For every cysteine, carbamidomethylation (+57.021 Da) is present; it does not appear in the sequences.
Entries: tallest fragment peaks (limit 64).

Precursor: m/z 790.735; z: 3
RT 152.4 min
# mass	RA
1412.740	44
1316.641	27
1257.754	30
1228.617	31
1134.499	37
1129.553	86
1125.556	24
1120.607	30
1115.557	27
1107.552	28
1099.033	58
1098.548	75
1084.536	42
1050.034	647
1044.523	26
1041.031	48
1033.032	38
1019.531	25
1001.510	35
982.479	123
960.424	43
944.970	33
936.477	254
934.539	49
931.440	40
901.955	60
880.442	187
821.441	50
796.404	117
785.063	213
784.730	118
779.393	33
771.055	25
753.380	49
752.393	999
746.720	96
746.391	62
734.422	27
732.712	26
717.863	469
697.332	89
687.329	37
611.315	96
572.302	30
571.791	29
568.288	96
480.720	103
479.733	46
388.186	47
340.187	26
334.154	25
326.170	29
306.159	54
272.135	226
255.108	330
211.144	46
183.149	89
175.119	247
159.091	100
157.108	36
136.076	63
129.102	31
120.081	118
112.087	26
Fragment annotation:
y1 175.119
y2 306.159
y4 568.288
y5 697.332
y6 796.404
y7 982.479
y8 1129.553
y9 1228.617
y11 1412.740
y14++ 880.442
y15++ 944.970
y16++ 1001.510
y17++ 1050.034
y18+++ 752.393
b2 272.135
b5 611.315
b7 821.441
b8++ 479.733
b10++ 571.791
b15++ 901.955
b17++ 1033.032
b18++ 1098.548
y1-H2O 157.108
y17-H2O++ 1041.031
b2-NH3 255.108
b10-NH3 1125.556
b13-NH3++ 779.393
prec-H2O+++ 784.730
prec-NH3+++ 785.063
PI-CO internal 183.149
PI internal 211.144
FW internal 334.154
PIE internal 340.187
PIEPLD(+21.98) internal 687.329
immonium R-NH3 112.087
immonium F 120.081
immonium Y 136.076
immonium W 159.091
ID: DRPIEPLDLAVFWVEYVMR plus a sodium ion in place of a proton (+21.982 Da), site not determined
Estimated probability: 0.90
Precursor neutral mass: 2369.183 Da

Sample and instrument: Biological source: Mus musculus. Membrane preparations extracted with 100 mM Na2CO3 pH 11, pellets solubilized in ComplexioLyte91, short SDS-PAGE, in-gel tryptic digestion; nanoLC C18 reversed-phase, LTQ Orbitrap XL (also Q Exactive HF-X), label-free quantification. Peptides were produced with trypsin as the protease.